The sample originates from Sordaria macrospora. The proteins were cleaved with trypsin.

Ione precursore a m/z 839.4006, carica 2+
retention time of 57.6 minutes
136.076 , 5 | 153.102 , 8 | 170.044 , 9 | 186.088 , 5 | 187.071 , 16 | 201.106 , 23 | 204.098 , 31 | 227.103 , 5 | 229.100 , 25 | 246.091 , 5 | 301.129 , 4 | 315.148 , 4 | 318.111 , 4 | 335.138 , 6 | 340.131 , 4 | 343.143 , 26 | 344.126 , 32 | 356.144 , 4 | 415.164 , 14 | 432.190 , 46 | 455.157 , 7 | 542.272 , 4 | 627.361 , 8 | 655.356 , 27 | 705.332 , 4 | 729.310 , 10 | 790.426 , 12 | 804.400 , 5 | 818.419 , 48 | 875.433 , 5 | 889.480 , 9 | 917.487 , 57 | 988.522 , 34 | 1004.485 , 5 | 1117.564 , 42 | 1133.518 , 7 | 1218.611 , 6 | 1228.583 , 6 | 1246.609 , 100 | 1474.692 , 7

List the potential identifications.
{"LGAYLHYVAEEPMNA": "probable, 95%"}

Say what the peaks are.
* 136.08 = imm. Y
* 153.10 = b2-H2O
* 186.09 = y2-H2O
* 187.07 = y2-NH3
* 201.11 = int(PM-CO)
* 204.10 = y2
* 227.10 = int(EP)
* 229.10 = int(PM)
* 246.09 = int(MN)
* 301.13 = int(HY)
* 318.11 = y3-NH3
* 335.14 = y3
* 343.14 = int(PMN)
* 356.14 = int(EEP)
* 415.16 = y4-NH3
* 432.19 = y4
* 627.36 = a6
* 655.36 = b6
* 790.43 = a7
* 818.42 = b7
* 917.49 = b8
* 988.52 = b9
* 1117.56 = b10
* 1218.61 = a11
* 1246.61 = b11
* 1474.69 = b13

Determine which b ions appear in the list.
b6, b7, b8, b9, b10, b11 and b13.